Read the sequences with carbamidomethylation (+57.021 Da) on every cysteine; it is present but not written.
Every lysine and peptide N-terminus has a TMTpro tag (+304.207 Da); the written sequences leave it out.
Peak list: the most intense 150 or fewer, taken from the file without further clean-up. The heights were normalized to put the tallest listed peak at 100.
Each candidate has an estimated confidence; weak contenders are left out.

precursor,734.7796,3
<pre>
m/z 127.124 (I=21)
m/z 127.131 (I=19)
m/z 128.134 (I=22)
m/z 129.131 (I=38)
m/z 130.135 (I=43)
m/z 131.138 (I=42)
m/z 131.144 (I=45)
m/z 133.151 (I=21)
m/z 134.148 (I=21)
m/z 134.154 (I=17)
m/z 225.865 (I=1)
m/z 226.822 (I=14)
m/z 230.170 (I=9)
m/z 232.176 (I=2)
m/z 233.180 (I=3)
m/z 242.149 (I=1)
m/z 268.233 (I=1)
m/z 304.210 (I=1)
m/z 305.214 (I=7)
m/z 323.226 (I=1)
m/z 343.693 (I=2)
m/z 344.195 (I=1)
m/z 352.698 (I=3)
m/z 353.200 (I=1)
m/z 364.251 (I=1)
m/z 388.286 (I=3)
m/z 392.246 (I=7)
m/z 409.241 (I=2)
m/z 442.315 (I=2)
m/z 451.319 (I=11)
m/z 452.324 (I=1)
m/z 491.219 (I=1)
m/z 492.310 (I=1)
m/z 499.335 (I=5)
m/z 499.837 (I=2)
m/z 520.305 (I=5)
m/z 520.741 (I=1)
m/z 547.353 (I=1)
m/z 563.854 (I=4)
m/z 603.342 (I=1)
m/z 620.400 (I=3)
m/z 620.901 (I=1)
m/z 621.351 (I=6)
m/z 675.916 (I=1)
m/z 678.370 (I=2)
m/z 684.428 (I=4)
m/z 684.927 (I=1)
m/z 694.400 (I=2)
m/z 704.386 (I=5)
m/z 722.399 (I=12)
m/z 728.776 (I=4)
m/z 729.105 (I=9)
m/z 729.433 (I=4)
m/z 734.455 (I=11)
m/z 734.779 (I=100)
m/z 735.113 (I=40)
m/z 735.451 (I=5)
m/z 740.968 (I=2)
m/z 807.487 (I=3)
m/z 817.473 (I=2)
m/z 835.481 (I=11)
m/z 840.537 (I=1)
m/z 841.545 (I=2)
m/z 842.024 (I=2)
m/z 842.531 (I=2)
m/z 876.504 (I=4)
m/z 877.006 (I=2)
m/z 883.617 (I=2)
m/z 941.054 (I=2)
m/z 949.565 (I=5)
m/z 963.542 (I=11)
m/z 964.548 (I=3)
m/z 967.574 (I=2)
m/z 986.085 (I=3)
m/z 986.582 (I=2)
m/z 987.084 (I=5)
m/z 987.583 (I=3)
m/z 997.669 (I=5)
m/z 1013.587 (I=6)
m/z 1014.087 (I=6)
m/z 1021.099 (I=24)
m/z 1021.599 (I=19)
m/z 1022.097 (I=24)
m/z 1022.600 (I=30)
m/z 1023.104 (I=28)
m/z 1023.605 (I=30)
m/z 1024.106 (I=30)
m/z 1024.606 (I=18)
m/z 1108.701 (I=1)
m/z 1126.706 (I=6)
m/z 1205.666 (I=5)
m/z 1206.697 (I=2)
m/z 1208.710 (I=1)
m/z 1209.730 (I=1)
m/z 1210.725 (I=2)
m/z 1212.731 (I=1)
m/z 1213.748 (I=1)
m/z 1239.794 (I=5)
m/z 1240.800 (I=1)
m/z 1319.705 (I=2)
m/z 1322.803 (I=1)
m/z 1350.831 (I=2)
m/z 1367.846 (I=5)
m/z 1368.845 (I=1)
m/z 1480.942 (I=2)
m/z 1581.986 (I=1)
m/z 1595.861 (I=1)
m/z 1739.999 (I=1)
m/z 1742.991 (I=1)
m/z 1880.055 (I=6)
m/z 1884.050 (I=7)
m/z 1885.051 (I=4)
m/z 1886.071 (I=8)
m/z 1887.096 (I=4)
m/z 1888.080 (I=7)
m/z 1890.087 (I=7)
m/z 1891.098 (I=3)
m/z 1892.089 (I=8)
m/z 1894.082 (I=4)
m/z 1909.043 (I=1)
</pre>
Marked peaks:
y(1) +K 451.319
y(2) +K 883.617
y(2)^2 442.315
y(3) +N 997.669
y(3)^2 499.335
y(4) +E 1126.706
y(4)^2 563.854
y(5) +I 1239.794
y(5)^2 620.400
y(6) +Q 1367.846
y(6)^2 684.428
y(7) +I 1480.942
y(7)^2 740.968
y(8) +T 1581.986
y(9)^2 +T 842.024
b(1) +S 392.246
b(2) +Q 520.305
b(3) +T 621.351
b(4) +T 722.399
b(5) +I 835.481
b(6) +Q 963.542
b(8) +IE 1205.666
b(9) +N 1319.705
b(10)^2 +K 876.504
y(4)-H2O 1108.701
y(6)-NH3 1350.831
y(6)-NH3^2 675.916
b(3)-H2O 603.342
b(4)-H2O 704.386
b(5)-H2O 817.473
a(1) 364.251
a(2) 492.310
a(4) 694.400
a(5) 807.487
precursor-H2O^3 728.776
precursor-NH3^3 729.105
precursor^3 734.779
IQ internal 242.149
NK internal 547.353
whole tag 305.214
tag reporter 127.124
tag reporter 127.131
tag reporter 128.134
tag reporter 129.131
tag reporter 130.135
tag reporter 131.138
tag reporter 131.144
tag reporter 133.151
tag reporter 134.148
tag reporter 134.154
y(1) iso1 452.324
y(3)^2 iso1 499.837
y(5)^2 iso1 620.901
y(6)^2 iso1 684.927
precursor^3 iso1 735.113
precursor^3 iso2 735.451
y(9)^2 iso1 842.531
b(10)^2 iso1 877.006
b(6) iso1 964.548
y(5) iso1 1240.800
y(6) iso1 1368.845
Best candidate: SQTTIQIENKK - secure, 99%
Modifications: only the fixed ones | Theoretical neutral mass: 2201.3201 Da | Precursor error: -1.4 ppm | Explained intensity: 62% | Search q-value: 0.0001 | Protein: MBL fold metallo-hydrolase (B9G79_04775, A0A1Z3N653) | Position in protein: 2-12 | Protein's organism: Bdellovibrio bacteriovorus | Precursor neutral mass: 2201.317 Da | Order not shown by the fragments: none

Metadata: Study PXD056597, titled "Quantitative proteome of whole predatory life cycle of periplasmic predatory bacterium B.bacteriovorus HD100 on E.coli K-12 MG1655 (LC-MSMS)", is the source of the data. The sample derives from Bdellovibrio bacteriovorus HD100. Experimental condition: strain: HD100 and K-12 MG1655; material: cell pellet; genotype: wild type; medium: Ca/HEPES buffer. Proteolysis was carried out with trypsin. Instrument: Orbitrap Fusion Lumos.